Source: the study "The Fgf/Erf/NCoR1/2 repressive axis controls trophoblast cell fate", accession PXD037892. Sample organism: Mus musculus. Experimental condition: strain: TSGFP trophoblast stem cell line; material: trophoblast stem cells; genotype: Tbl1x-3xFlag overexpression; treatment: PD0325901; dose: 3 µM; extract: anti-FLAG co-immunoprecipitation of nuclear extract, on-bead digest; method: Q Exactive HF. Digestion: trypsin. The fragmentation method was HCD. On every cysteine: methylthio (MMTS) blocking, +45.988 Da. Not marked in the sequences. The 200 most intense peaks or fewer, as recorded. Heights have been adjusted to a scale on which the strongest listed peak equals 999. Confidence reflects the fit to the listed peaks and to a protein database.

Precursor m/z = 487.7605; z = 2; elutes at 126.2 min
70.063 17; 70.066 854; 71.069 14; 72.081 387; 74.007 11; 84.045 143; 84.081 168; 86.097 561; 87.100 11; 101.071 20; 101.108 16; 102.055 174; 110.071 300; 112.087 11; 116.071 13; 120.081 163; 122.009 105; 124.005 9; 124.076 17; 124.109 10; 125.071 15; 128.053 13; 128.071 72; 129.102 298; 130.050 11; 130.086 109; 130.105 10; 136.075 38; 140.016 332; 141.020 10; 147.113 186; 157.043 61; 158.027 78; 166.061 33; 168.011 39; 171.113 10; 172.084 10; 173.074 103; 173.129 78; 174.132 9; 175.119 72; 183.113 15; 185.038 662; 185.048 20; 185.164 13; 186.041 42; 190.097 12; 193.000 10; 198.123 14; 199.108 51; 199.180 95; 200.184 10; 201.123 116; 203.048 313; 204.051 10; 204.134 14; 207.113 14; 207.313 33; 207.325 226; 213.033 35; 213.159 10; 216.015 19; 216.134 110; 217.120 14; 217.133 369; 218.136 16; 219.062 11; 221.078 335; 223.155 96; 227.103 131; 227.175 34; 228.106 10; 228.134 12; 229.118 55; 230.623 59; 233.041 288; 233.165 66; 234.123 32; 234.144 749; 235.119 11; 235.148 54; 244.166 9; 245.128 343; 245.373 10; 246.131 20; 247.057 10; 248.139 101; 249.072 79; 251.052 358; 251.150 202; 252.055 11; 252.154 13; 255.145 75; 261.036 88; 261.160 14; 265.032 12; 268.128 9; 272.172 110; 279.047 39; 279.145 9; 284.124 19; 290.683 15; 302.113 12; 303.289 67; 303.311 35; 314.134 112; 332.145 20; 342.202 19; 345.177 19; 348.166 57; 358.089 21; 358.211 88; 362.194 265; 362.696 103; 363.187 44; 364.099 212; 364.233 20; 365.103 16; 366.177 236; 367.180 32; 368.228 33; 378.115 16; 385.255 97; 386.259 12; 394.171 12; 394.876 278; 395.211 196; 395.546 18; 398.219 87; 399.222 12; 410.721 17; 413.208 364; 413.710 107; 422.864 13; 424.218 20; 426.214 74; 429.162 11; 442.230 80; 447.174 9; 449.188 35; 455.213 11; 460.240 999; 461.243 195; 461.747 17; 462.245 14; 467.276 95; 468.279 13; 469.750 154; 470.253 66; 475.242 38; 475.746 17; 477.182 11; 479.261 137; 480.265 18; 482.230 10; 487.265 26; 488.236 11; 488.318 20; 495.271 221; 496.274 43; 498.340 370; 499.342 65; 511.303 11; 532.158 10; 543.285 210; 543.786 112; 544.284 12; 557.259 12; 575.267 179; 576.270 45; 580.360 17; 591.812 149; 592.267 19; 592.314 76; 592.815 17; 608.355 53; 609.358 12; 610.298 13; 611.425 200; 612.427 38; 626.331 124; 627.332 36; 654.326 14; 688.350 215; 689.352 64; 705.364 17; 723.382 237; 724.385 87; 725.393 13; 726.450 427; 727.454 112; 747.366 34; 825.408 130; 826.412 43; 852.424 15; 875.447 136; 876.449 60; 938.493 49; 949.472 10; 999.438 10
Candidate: VCDIILPR
How sure: confident
Precursor error: -2.5 ppm
Matched intensity: 23%
Bond coverage: 7 of 7
Protein match: Pre-mRNA-splicing factor 38A (Prpf38a, Q4FK66)
Residues the ladder does not order: none
Interpreted peaks: 70.07 [Imm-P], 86.10 [Imm-L/I], 726.45 [y6], 72.08 [Imm-V], 498.34 [y4], 221.08 [a2], 364.10 [b3], 611.43 [y5], 875.45 [y7], 727.45 [y6 M+1], 272.17 [y2], 385.26 [y3], 249.07 [b2], 255.15 [y2-17], 175.12 [y1], 499.34 [y4 M+1], 876.45 [y7 M+1], 612.43 [y5 M+1], 449.19 [a4], 368.23 [y3-17], 342.20 [int. DII], 378.12 [int. CDI], 365.10 [b3 M+1], 71.07 [Imm-P M+1], 386.26 [y3 M+1], 112.09 [Imm-R-17], 477.18 [b4], 87.10 [Imm-L/I M+1]
Probably mixed in: ECPFLHIDPESK, 3+, precursor 487.55. Ions: 147.11 [y1], 234.14 [y2], 279.05 [b2], 363.19 [y3], 460.24 [y4], 575.27 [y5], 688.35 [y6], 825.41 [y7], 938.49 [y8]